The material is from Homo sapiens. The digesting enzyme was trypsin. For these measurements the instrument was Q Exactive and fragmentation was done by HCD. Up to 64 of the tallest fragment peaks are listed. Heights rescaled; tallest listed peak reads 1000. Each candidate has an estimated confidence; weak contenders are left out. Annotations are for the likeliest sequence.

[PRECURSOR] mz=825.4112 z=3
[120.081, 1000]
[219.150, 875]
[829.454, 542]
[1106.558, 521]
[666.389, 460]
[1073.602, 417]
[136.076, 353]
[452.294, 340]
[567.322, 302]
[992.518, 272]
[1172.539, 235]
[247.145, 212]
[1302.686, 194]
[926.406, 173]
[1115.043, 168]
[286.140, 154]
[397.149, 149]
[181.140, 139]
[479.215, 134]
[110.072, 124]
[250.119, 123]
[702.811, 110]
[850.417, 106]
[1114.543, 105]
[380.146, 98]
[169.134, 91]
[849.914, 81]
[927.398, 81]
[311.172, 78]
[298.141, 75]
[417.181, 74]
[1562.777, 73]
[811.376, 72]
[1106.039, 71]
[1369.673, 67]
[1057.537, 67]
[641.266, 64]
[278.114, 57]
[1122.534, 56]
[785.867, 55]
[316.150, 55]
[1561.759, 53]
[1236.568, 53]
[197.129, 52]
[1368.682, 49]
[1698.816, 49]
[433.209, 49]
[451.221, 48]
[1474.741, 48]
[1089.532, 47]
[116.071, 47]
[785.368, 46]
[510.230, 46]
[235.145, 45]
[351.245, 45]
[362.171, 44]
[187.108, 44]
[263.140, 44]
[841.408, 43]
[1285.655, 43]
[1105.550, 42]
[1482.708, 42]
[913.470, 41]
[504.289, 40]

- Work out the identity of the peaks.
  - 110.072: imm(H)
- 120.081: imm(F)
- 136.076: imm(Y)
- 169.134: internal PV-28
- 181.140: y1
- 197.129: internal PV
- 219.150: a2
- 235.145: internal YV-28
- 247.145: b2
- 250.119: internal NY-28
- 263.140: internal YV
- 278.114: internal NY
- 286.140: internal DGL
- 298.141: internal VDT-18
- 311.172: internal PVN
- 316.150: internal VDT
- 351.245: y3
- 362.171: b3
- 397.149: internal HSGD
- 417.181: internal DGLM
- 452.294: y4
- 479.215: internal YVDT
- 567.322: y5
- 666.389: y6
- 829.454: y7
- 841.408: y15-17^2
- 849.914: y15^2
- 850.417: y15^2 isotope
- 913.470: b8
- 992.518: y8
- 1089.532: y9-17
- 1105.550: y20-18^2
- 1106.039: y20-17^2
- 1106.558: y9
- 1114.543: y20^2
- 1115.043: y20^2 isotope
- 1172.539: b11
- 1285.655: y11-17
- 1302.686: y11
- 1474.741: y13
- 1482.708: b14
- 1561.759: y14
- 1698.816: y15

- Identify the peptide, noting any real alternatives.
  FVDGLMIHSGDPVNYYVDTAVR(+6.02)
Posterior probability: 99%

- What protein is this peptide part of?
  Small ribosomal subunit protein uS3 (RPS3, P23396), residues 152 to 173.

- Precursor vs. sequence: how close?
  The calculated m/z equals 825.4087; accordingly, the error equals +3.0 ppm.

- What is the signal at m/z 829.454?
  m/z 829.454 is labelled y7, which refers to the last 7 residues (YVDTAVR), charge 1+.